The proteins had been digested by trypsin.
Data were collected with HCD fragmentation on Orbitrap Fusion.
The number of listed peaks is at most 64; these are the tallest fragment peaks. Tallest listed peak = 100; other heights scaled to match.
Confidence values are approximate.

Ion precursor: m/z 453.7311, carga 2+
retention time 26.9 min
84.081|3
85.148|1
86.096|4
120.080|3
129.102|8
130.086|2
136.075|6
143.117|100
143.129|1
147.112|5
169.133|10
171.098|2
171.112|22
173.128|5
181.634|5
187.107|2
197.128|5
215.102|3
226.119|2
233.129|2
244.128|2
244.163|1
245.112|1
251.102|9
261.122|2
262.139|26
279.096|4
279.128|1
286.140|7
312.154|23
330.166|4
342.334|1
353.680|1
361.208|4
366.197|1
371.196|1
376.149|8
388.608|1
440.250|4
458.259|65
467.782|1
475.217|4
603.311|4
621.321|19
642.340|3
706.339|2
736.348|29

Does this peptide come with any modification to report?
No, there is none to report.

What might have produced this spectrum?
AVDYPVDK
Confidence in the match: 99%

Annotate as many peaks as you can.
imm K-NH3 84.081, y1-H2O 129.102, y1-NH3 130.086, imm Y 136.075, a2 143.117, y1 147.112, PV-CO internal 169.133, b2 171.112, VD-CO internal 187.107, PV internal 197.128, VD internal 215.102, YP-CO internal 233.129, y2-H2O 244.128, y2-NH3 245.112, DY-CO internal 251.102, YP internal 261.122, y2 262.139, DY internal 279.096, b3 286.140, PVD internal 312.154, y3 361.208, DYP internal 376.149, y4-H2O 440.250, y4 458.259, VDYP internal 475.217, y5-H2O 603.311, y5 621.321, y6 736.348

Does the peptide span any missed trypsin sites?
Count: 0.

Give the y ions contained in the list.
y1, y2, y3, y4, y5 and y6.